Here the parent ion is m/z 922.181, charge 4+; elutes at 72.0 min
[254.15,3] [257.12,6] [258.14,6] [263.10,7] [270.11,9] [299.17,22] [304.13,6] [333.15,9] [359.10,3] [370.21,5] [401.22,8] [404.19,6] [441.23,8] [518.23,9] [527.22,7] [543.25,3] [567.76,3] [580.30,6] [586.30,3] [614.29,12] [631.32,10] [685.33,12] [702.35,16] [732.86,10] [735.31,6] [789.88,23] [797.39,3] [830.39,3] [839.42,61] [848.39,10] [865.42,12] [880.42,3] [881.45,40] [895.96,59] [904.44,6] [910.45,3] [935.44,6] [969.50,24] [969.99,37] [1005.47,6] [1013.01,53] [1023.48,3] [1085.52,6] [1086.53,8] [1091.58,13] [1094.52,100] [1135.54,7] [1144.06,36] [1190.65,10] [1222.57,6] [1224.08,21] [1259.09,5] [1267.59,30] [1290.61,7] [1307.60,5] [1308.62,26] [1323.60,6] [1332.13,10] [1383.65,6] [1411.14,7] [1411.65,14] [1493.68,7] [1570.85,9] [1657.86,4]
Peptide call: INAFNAAYGTESC(cam)VM(diox)SFIVNRPSNEPGFYLER (prob. 90%)
Modifications: carbamidomethylation on C13 and dioxidation on M15 | Molecular formula: C162H241N43O52S2 | Calculated monoisotopic mass: 3684.6977 Da | Matched intensity: 82% | Cleavages seen: 18 of 31 | Species: Phaeodactylum tricornutum | Residues the ladder does not order: I1-A3, F4-A6, G9-T10, P22-E25, P26-F28, Y29-R32
Peak identities:
y4 580.30
y7 881.45
y7^2 441.23
y11 1308.62
y12^2 732.86
y13^2 789.88
y14^2 839.42
y15^2 895.96
y16^2 969.50
y17^2 1013.01
y18^2 1094.52
y19^2 1144.06
y20^2 1224.08
y21^2 1267.59
y22^2 1332.13
y24^2 1411.14
b3 299.17
b6 631.32
b7 702.35
b8 865.42
b10 1023.48
y11-H2O 1290.61
y18-H2O^2 1085.52
y19-NH3^2 1135.54
y21-NH3^2 1259.09
y22-NH3^2 1323.60
b5-NH3 543.25
b6-NH3 614.29
b7-NH3 685.33
b8-NH3 848.39
b10-H2O 1005.47
internal NAA 257.12
internal VM(diox) 263.10
internal NAF 333.15
internal AFNA 404.19
y16^2+i 969.99
y24^2+i 1411.65

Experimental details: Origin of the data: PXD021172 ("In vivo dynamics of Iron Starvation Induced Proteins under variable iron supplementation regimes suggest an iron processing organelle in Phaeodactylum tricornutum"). The material is from Phaeodactylum tricornutum. Sample conditions: material: cells. Digestion enzyme: trypsin. Run on Q Exactive Plus.